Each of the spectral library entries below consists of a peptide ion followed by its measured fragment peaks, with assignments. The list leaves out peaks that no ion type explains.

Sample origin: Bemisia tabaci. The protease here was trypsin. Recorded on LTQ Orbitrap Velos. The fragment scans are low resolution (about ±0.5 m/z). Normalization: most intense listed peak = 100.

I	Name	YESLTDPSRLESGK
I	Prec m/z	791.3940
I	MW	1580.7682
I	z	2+
m/z         intensidade atribuição
475.3       4           b4-H2O
533.3       3           y5
645.5       43          y12++
691.2       12          b6-H2O
692.2       4           b6-H2O isotope
709.3       20          b6
710.3       5           b6 isotope
782.5       23          p-H2O++
873.4       100         y8
874.4       36          y8 isotope
970.4       3           y9-H2O
988.4       14          y9
989.4       7           y9 isotope
1049.4      3           b9
1071.5      3           y10-H2O
1072.5      3           y10-NH3
1089.4      15          y10
1090.4      6           y10 isotope
1162.5      3           b10
1291.4      13          b11
1292.4      7           b11 isotope
1435.5      4           b13
//
Certainty: 99%